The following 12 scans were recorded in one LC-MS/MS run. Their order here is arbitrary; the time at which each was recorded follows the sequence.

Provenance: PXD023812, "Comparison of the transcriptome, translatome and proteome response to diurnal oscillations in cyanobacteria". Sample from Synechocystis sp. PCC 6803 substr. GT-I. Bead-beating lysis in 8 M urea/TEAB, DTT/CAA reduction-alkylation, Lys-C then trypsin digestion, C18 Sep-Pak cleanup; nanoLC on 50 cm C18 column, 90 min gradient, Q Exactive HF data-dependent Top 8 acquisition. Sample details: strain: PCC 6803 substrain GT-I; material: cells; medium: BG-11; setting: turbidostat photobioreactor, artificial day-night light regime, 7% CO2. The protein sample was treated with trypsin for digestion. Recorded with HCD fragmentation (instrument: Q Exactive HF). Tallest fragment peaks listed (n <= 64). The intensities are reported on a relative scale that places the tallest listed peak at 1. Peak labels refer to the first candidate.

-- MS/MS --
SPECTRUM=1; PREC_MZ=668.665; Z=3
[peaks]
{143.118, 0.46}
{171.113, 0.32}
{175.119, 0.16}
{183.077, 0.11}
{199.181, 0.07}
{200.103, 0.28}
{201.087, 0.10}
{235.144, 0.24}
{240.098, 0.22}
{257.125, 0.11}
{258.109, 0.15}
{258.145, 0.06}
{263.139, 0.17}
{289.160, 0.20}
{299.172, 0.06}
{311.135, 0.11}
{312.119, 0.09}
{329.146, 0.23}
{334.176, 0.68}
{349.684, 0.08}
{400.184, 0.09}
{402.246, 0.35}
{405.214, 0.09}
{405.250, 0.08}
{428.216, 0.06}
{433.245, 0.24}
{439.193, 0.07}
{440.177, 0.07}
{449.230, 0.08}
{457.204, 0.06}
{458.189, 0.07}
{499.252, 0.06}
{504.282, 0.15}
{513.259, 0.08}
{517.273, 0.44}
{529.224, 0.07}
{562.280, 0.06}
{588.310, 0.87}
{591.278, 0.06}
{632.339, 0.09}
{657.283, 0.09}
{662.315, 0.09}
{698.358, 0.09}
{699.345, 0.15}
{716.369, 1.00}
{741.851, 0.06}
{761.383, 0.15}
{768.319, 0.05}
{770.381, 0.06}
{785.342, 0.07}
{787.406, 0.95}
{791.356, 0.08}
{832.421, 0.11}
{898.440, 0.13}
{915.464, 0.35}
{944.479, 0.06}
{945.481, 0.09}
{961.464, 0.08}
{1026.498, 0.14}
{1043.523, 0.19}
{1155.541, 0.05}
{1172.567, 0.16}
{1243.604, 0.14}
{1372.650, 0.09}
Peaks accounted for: 143.118 [a(2)], 171.113 [b(2)], 175.119 [y(1)], 183.077 [int EA-H2O], 200.103 [int AQ], 201.087 [int EA], 235.144 [int VY-CO], 240.098 [int QE-H2O], 257.125 [int QQ], 258.109 [int QE], 263.139 [int VY], 289.160 [y(2)], 299.172 [int VAQ], 311.135 [int AQE-H2O], 329.146 [int AQE], 334.176 [b(3)], 349.684 [y(6)-H2O++], 400.184 [int AQEA], 402.246 [y(3)], 405.250 [a(4)], 428.216 [int VAQE], 433.245 [b(4)], 449.230 [y(8)-H2O++], 457.204 [int AEQQ], 458.189 [int QEAE], 504.282 [b(5)], 513.259 [y(9)-H2O++], 517.273 [y(4)], 588.310 [y(5)], 632.339 [b(6)], 698.358 [y(6)-H2O], 699.345 [y(6)-NH3], 716.369 [y(6)], 741.851 [y(13)-H2O++], 761.383 [b(7)], 770.381 [y(7)-NH3], 787.406 [y(7)], 832.421 [b(8)], 898.440 [y(8)-NH3], 915.464 [y(8)], 961.464 [b(9)], 1026.498 [y(9)-NH3], 1043.523 [y(9)], 1155.541 [y(10)-NH3], 1172.567 [y(10)], 1243.604 [y(11)], 1372.650 [y(12)]
Putative IDs:
- AVYVAQEAEQQAQADINR [0.99]
Elution time: 39.4 minutes

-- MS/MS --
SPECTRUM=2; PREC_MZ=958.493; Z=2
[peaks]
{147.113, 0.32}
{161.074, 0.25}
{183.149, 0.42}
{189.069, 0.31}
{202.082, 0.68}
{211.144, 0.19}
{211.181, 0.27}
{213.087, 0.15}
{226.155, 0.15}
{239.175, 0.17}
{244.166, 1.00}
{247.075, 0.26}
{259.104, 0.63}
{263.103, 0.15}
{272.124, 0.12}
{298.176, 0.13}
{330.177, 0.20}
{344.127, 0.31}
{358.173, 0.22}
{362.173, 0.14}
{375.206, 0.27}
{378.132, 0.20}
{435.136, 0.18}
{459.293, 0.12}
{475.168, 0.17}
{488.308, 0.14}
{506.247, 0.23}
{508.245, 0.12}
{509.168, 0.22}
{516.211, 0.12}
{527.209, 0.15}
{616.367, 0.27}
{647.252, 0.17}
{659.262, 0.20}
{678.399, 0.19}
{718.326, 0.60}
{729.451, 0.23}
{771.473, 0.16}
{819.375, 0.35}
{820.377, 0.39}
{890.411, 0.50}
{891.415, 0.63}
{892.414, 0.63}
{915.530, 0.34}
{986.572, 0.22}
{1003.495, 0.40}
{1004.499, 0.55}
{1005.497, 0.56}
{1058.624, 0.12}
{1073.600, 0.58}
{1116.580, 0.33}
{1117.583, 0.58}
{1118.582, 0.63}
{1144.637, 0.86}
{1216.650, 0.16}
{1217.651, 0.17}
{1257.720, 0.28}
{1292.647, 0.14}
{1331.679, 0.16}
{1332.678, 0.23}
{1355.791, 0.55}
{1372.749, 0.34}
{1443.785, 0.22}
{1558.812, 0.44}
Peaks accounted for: 147.113 [y(1)], 202.082 [b(2)], 259.104 [b(3)], 272.124 [int GVD], 330.177 [a(4)], 358.173 [b(4)], 488.308 [y(4)], 527.209 [b(6)-NH3], 616.367 [y(5)], 659.262 [b(7)], 729.451 [y(6)], 915.530 [y(7)], 986.572 [y(8)], 1073.600 [y(9)], 1144.637 [y(10)], 1257.720 [y(11)], 1372.749 [y(12)], 1443.785 [y(13)], 1558.812 [y(14)]
Putative IDs:
- NSGVDADIASAWIQELVK [0.99]
Elution time: 69.1 minutes

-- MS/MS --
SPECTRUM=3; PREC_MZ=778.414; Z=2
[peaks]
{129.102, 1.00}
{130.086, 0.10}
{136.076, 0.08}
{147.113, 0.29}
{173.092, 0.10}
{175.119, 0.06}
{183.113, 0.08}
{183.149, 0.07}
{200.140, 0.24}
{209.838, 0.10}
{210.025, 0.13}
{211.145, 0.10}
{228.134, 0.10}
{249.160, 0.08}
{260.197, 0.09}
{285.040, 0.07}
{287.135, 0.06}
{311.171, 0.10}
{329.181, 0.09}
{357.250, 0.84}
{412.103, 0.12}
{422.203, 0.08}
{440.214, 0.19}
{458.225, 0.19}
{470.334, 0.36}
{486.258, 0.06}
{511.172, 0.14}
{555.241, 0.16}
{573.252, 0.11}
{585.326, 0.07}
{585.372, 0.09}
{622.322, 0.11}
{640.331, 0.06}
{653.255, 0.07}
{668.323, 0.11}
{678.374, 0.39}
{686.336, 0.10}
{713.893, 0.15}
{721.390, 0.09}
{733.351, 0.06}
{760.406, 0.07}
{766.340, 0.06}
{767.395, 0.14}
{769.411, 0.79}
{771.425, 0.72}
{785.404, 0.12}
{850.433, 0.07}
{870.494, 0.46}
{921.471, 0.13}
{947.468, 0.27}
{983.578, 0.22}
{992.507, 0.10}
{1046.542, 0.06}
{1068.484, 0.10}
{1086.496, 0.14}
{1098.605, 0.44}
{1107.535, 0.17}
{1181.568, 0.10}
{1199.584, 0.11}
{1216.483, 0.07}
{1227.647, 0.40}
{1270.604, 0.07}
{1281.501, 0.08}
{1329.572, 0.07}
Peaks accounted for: 129.102 [y(1)-H2O], 130.086 [y(1)-NH3], 147.113 [y(1)], 173.092 [a(2)], 183.149 [int LP-CO], 200.140 [int AK], 211.145 [int LP], 260.197 [y(2)], 311.171 [b(3)-H2O], 329.181 [b(3)], 357.250 [y(3)], 440.214 [b(4)-H2O], 458.225 [b(4)], 470.334 [y(4)], 486.258 [int KEDL], 555.241 [b(5)-H2O], 573.252 [b(5)], 668.323 [b(6)-H2O], 678.374 [y(12)++], 686.336 [b(6)], 713.893 [y(13)++], 767.395 [b(7)-H2O], 769.411 [parent-H2O++], 771.425 [y(7)], 785.404 [b(7)], 870.494 [y(8)], 983.578 [y(9)], 1068.484 [b(10)-H2O], 1086.496 [b(10)], 1098.605 [y(10)], 1181.568 [b(11)-H2O], 1199.584 [b(11)], 1227.647 [y(11)]
Putative IDs:
- EAKEDLVGEDLPLK [0.99]
Elution time: 38.4 minutes

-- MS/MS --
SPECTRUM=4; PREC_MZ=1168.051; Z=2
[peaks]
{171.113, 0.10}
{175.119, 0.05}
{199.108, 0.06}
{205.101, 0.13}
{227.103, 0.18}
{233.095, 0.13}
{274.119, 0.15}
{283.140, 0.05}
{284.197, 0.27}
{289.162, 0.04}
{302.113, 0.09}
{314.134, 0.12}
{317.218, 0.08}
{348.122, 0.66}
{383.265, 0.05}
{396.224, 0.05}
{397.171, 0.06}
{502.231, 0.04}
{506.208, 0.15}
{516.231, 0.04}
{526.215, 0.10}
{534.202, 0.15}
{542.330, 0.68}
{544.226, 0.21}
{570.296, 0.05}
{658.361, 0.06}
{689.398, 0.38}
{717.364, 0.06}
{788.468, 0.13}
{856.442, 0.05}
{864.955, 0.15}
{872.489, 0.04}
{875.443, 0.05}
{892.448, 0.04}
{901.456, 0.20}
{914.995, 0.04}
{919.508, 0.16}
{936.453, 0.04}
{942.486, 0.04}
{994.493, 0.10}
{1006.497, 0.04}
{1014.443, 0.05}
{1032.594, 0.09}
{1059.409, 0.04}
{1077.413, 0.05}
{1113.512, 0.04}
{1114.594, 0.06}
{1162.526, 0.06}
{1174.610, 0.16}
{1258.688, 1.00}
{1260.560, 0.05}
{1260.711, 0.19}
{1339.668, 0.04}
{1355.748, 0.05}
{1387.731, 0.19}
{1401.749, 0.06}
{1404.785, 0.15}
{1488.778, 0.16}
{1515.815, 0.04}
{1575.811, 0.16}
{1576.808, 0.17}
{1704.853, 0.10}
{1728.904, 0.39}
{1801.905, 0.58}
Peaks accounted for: 171.113 [int GI], 199.108 [int PE-CO], 205.101 [a(2)], 227.103 [int PE], 233.095 [b(2)], 274.119 [int DW-CO], 283.140 [int PQG], 302.113 [int DW], 314.134 [int PES], 317.218 [y(3)], 348.122 [b(3)], 396.224 [int PQGI], 506.208 [a(4)], 534.202 [b(4)], 542.330 [y(5)], 544.226 [int PESTE], 570.296 [int PELMV], 689.398 [y(6)], 717.364 [int PELMVF], 788.468 [y(7)], 892.448 [y(16)-H2O++], 901.456 [y(16)++], 919.508 [y(8)], 994.493 [y(17)++], 1032.594 [y(9)], 1059.409 [b(9)-H2O], 1077.413 [b(9)], 1258.688 [y(11)], 1387.731 [y(12)], 1488.778 [y(13)], 1575.811 [y(14)], 1576.808 [y(14) 13C], 1704.853 [y(15)], 1801.905 [y(16)]
Putative IDs:
- TMDWPESTEPELMVFPQGIK [0.99]
Elution time: 62.6 minutes

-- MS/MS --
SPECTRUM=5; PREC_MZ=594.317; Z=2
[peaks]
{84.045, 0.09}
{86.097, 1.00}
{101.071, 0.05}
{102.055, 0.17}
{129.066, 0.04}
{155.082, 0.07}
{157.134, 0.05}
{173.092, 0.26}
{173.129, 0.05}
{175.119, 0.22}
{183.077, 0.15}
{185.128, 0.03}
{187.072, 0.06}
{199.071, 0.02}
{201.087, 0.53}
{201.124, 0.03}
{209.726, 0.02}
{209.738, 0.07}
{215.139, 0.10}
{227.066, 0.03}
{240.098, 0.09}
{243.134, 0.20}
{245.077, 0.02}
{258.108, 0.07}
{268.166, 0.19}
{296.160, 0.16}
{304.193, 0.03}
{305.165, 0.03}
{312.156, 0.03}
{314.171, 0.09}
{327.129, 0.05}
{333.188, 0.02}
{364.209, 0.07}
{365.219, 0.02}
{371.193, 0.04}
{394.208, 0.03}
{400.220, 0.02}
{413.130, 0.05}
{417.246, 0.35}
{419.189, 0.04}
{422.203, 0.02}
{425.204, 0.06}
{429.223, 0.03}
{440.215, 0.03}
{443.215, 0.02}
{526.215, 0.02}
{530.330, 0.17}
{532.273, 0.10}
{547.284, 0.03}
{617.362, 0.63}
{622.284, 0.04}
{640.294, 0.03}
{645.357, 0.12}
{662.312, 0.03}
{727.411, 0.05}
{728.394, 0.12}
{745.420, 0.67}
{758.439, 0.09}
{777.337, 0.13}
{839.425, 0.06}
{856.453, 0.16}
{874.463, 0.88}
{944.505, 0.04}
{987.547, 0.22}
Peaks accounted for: 84.045 [immonium E-H2O], 86.097 [immonium L/I], 101.071 [immonium Q], 102.055 [a(1)], 157.134 [int AI-CO], 173.092 [a(2)], 173.129 [int SI-CO], 175.119 [y(1)], 183.077 [b(2)-H2O], 185.128 [int AI], 201.087 [b(2)], 201.124 [int SI], 215.139 [int IE-CO], 240.098 [int EQ-H2O], 243.134 [int IE], 258.108 [int EQ], 296.160 [b(3)-H2O], 314.171 [b(3)], 364.209 [y(6)-H2O++], 371.193 [int IEQ], 400.220 [y(3)-NH3], 417.246 [y(3)], 425.204 [b(4)-H2O], 429.223 [y(7)-NH3++], 443.215 [b(4)], 530.330 [y(4)], 617.362 [y(5)], 640.294 [b(6)-H2O], 727.411 [y(6)-H2O], 728.394 [y(6)-NH3], 745.420 [y(6)], 856.453 [y(7)-H2O], 874.463 [y(7)], 987.547 [y(8)]
Putative IDs:
- EAIEQSILER [0.99]
Probable second peptide in the scan: EDGELIIDER [z=2] - 245.077 [b(2)], 419.189 [y(3)], 532.273 [y(4)], 645.357 [y(5)], 758.439 [y(6)], 944.505 [y(8)]
Elution time: 37.8 minutes

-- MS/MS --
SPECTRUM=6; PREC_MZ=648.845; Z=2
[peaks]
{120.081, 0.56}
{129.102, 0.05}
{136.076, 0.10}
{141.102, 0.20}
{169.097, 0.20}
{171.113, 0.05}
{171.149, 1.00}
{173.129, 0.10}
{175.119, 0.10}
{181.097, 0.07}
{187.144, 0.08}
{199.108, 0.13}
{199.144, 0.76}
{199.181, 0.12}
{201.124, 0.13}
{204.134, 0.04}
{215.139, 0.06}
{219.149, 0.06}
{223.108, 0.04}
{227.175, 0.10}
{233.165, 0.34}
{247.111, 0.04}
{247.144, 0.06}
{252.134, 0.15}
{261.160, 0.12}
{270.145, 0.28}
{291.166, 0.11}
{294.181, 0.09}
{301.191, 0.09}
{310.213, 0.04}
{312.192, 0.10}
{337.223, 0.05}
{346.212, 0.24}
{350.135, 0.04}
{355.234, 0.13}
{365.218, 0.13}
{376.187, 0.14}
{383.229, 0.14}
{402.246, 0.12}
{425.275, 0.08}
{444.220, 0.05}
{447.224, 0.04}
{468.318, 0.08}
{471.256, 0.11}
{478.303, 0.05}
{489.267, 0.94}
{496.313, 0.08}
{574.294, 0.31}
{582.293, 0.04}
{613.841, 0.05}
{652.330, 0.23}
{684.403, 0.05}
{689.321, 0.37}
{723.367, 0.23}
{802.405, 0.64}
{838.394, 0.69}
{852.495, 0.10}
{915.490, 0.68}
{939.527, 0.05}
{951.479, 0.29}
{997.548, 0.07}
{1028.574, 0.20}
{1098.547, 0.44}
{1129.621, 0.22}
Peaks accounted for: 120.081 [immonium F], 129.102 [y(1)-H2O], 136.076 [immonium Y], 171.113 [int PT-CO], 171.149 [a(2)], 181.097 [int PT-H2O], 199.108 [int PT], 199.144 [b(2)], 204.134 [y(2)], 219.149 [int VF-CO], 233.165 [int FL-CO], 247.144 [int VF], 261.160 [int FL], 291.166 [y(3)], 346.212 [b(3)], 350.135 [int DAY], 376.187 [int FLD], 447.224 [int FLDA], 471.256 [y(5)-H2O], 489.267 [y(5)], 652.330 [y(6)], 723.367 [y(7)], 838.394 [y(8)], 951.479 [y(9)], 1098.547 [y(10)]
Putative IDs:
- VVFLDAYPTSGK [0.99]
Elution time: 44.7 minutes

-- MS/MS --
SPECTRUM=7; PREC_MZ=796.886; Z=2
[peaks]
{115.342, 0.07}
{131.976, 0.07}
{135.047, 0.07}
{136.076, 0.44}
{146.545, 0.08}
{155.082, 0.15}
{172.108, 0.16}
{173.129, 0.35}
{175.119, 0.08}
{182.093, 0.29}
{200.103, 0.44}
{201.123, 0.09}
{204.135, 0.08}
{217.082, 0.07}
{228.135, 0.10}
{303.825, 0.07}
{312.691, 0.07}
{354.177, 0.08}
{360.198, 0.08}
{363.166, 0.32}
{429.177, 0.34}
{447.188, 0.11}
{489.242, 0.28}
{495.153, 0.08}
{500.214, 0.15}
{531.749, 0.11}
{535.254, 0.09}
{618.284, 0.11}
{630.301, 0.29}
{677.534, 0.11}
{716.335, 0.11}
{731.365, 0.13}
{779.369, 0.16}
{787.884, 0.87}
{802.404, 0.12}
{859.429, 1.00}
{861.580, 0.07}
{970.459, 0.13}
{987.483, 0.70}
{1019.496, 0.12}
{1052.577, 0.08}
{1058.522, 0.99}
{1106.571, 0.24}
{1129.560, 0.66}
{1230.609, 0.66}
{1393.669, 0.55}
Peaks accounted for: 136.076 [immonium Y], 172.108 [a(2)], 175.119 [y(1)], 182.093 [b(2)-H2O], 200.103 [b(2)], 360.198 [y(3)], 363.166 [b(3)], 447.188 [b(4)-NH3], 489.242 [y(4)], 535.254 [b(5)], 618.284 [y(5)], 716.335 [b(7)-H2O], 731.365 [y(6)], 787.884 [parent-H2O++], 802.404 [y(7)], 859.429 [y(8)], 970.459 [y(9)-NH3], 987.483 [y(9)], 1058.522 [y(10)], 1129.560 [y(11)], 1230.609 [y(12)], 1393.669 [y(13)]
Putative IDs:
- QAYTAAQGALEEANR [0.99]
Elution time: 31.2 minutes

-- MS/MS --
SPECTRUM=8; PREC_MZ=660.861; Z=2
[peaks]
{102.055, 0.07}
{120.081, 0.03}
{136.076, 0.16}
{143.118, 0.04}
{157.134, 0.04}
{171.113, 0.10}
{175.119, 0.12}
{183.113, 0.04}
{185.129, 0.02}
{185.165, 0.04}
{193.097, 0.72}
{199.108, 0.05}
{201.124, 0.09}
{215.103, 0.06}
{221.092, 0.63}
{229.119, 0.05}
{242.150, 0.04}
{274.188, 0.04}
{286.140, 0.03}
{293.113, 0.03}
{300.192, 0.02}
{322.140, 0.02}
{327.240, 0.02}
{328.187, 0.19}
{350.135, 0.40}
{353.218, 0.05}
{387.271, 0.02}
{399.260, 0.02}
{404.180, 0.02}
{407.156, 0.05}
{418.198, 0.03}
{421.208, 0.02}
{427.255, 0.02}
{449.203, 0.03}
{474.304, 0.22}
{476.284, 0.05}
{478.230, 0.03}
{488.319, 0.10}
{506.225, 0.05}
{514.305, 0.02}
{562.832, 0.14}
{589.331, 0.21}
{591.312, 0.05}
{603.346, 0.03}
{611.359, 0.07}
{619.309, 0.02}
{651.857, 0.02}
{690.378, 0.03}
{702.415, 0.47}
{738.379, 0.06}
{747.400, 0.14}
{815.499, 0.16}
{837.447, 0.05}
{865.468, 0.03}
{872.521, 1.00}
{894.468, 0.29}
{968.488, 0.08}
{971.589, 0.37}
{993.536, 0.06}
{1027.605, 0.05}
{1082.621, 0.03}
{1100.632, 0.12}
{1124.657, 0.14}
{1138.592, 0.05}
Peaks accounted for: 102.055 [immonium E], 136.076 [immonium Y], 143.118 [int GI-CO], 171.113 [int GI], 175.119 [y(1)], 183.113 [int SL-H2O], 193.097 [a(2)], 201.124 [int SL], 221.092 [b(2)], 229.119 [int EV], 274.188 [y(2)], 286.140 [int EVG], 293.113 [int YE], 300.192 [int SLV], 322.140 [a(3)], 350.135 [b(3)], 387.271 [y(3)], 421.208 [a(4)], 449.203 [b(4)], 474.304 [y(4)], 478.230 [a(5)], 506.225 [b(5)], 589.331 [y(5)], 591.312 [a(6)], 619.309 [b(6)], 651.857 [parent-H2O++], 702.415 [y(6)], 815.499 [y(7)], 872.521 [y(8)], 971.589 [y(9)], 1082.621 [y(10)-H2O], 1100.632 [y(10)]
Putative IDs:
- GYEVGILDSLVR [0.99]
Elution time: 57.0 minutes

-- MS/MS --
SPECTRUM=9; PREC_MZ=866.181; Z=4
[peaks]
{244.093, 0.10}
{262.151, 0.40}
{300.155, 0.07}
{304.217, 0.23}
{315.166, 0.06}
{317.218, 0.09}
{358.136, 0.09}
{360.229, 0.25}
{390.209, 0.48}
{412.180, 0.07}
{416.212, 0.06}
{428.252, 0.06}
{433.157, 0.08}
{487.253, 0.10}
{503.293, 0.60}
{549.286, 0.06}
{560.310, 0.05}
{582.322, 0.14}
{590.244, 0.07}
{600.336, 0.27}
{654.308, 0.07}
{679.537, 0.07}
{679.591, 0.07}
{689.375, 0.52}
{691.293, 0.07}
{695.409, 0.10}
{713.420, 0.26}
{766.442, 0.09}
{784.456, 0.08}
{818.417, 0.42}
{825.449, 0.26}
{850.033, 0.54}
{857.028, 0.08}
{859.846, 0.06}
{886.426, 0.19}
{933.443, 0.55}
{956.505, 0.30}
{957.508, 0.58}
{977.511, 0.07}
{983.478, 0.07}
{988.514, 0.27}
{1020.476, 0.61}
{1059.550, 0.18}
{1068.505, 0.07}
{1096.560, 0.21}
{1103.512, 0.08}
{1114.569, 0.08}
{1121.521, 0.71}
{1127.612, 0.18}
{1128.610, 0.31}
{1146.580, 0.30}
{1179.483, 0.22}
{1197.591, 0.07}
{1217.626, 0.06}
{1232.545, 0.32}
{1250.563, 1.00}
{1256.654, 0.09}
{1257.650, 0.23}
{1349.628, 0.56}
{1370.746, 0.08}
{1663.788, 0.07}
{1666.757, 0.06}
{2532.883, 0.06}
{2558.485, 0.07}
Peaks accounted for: 244.093 [int DQ], 262.151 [y(2)], 315.166 [int LSN], 358.136 [int NQD], 390.209 [y(3)], 416.212 [int SLTN], 428.252 [b(5)], 433.157 [int ETSD], 503.293 [y(4)], 582.322 [b(7)-H2O], 600.336 [b(7)], 689.375 [y(5)], 695.409 [b(8)-H2O], 713.420 [b(8)], 766.442 [b(9)-H2O], 784.456 [b(9)], 818.417 [y(6)], 933.443 [y(7)], 1020.476 [y(8)], 1096.560 [b(12)-H2O], 1103.512 [y(9)-H2O], 1114.569 [b(12)], 1121.521 [y(9)], 1232.545 [y(10)-H2O], 1250.563 [y(10)], 1349.628 [y(11)], 1663.788 [y(14)]
Putative IDs:
- IIGSGTAIADQSLTNQDLSNIVETSDEWIQSR [0.99]
Probable second peptide in the scan: EVASGLM(ox)SSDDAAEASAYFDFVIGK [z=3] - 300.155 [b(3)], 317.218 [y(3)], 825.449 [y(7)], 988.514 [y(8)], 1059.550 [y(9)], 1146.580 [y(10)], 1179.483 [b(12)], 1217.626 [y(11)]
Elution time: 66.4 minutes

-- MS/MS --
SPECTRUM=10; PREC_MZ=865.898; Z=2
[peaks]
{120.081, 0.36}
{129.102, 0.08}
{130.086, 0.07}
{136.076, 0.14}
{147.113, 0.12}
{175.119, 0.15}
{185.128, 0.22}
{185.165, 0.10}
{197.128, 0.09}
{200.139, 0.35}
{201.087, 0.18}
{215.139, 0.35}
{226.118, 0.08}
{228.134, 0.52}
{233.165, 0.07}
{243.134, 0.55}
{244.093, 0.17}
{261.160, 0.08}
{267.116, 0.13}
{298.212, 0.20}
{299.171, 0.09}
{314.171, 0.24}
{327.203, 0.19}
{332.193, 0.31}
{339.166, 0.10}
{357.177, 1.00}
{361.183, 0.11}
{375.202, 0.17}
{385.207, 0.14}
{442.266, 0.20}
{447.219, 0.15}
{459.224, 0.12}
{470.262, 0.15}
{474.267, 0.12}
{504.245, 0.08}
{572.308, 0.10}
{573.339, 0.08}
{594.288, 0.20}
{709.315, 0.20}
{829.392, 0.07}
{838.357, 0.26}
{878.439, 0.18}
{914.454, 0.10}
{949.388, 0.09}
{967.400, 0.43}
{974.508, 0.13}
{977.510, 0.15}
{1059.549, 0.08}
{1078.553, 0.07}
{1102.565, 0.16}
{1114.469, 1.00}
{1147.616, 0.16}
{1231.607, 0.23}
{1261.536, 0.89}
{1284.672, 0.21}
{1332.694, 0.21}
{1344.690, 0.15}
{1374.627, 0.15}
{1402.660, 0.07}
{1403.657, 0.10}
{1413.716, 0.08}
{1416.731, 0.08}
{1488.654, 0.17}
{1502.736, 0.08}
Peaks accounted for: 120.081 [immonium F], 129.102 [y(1)-H2O], 130.086 [y(1)-NH3], 147.113 [y(1)], 200.139 [int NL-CO], 215.139 [a(2)], 228.134 [int NL], 233.165 [int LF-CO], 243.134 [b(2)], 244.093 [int EN], 261.160 [int LF], 332.193 [y(3)], 339.166 [b(3)-H2O], 357.177 [b(3)], 375.202 [int NLF], 442.266 [a(4)], 447.219 [y(4)], 470.262 [b(4)], 504.245 [int ENLF], 594.288 [y(5)], 709.315 [y(6)], 838.357 [y(7)], 949.388 [y(8)-H2O], 967.400 [y(8)], 1114.469 [y(9)], 1261.536 [y(10)], 1374.627 [y(11)], 1488.654 [y(12)]
Putative IDs:
- IENLFFEEDFDGQK [0.99]
Elution time: 55.5 minutes

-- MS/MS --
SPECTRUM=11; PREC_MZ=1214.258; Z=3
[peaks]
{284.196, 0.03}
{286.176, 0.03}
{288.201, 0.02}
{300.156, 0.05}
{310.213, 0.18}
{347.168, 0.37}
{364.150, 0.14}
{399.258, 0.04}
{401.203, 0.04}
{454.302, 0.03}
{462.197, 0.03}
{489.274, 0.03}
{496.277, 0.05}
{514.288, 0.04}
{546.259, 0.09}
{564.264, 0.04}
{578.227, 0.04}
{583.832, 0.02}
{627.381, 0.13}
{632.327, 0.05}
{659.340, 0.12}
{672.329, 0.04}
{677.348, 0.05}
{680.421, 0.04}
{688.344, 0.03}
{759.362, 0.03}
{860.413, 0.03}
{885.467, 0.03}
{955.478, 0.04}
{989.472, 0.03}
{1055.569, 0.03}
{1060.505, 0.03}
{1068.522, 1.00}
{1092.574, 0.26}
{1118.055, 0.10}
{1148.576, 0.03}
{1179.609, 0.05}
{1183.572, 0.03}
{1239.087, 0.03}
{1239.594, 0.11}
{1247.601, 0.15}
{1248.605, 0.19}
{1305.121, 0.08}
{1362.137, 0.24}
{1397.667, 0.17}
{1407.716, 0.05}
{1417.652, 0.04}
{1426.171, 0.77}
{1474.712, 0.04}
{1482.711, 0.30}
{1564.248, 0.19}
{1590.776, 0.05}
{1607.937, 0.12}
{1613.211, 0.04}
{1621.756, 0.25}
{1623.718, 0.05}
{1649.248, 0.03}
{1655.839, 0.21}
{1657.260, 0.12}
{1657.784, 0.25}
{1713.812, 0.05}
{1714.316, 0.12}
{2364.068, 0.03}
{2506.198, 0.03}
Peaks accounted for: 286.176 [int TLA], 300.156 [int LAD], 310.213 [b(3)-H2O], 347.168 [y(3)], 399.258 [b(4)], 401.203 [int TLAD], 462.197 [y(4)], 496.277 [b(5)-H2O], 514.288 [b(5)], 659.340 [b(6)-H2O], 672.329 [y(6)], 677.348 [b(6)], 759.362 [y(7)], 860.413 [y(8)], 955.478 [y(17)++], 1068.522 [y(19)++], 1118.055 [y(20)++], 1183.572 [y(21)++], 1239.087 [y(22)-NH3++], 1247.601 [y(22)++], 1305.121 [y(23)++], 1362.137 [y(24)++], 1397.667 [y(25)++], 1417.652 [y(26)-NH3++], 1426.171 [y(26)++], 1482.711 [y(27)++], 1564.248 [y(28)++], 1590.776 [y(15)], 1621.756 [y(29)++], 1657.260 [y(30)++], 1713.812 [y(31)++], 1714.316 [y(31)++ 13C]
Putative IDs:
- LTLADYLGANDQMVPERYPGFSTLQTSPLDGDR [0.99]
Elution time: 61.8 minutes

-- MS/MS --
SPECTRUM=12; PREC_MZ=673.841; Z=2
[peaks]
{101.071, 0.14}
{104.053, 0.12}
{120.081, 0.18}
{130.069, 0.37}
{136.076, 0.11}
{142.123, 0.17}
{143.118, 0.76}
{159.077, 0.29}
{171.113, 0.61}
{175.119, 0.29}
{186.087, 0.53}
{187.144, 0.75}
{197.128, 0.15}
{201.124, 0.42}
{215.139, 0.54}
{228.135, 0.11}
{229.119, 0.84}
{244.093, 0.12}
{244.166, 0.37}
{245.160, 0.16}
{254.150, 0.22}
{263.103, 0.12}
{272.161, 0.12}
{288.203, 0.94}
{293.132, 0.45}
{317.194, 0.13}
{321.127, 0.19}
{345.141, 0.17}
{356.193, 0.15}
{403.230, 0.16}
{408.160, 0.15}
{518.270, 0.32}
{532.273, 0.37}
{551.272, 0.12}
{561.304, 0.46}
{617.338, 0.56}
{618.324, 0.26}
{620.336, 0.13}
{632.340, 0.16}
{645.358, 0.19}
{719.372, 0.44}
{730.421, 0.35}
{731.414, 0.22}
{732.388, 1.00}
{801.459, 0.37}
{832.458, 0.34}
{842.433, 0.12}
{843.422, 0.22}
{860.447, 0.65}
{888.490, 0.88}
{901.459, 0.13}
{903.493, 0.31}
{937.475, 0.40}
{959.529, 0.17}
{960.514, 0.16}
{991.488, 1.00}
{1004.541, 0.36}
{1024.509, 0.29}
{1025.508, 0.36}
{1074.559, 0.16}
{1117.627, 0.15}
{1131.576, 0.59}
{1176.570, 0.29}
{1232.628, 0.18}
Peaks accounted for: 101.071 [immonium Q], 104.053 [immonium M], 143.118 [a(2)], 171.113 [b(2)], 175.119 [y(1)], 228.135 [b(3)], 288.203 [y(2)], 356.193 [b(4)], 403.230 [y(3)], 532.273 [y(4)], 551.272 [y(9)-H2O++], 645.358 [y(5)], 732.388 [y(6)], 842.433 [y(7)-H2O], 843.422 [y(7)-NH3], 860.447 [y(7)], 991.488 [y(8)], 1176.570 [y(10)]
Putative IDs:
- GLGQMQSIEDLR [0.99]
Elution time: 42.4 minutes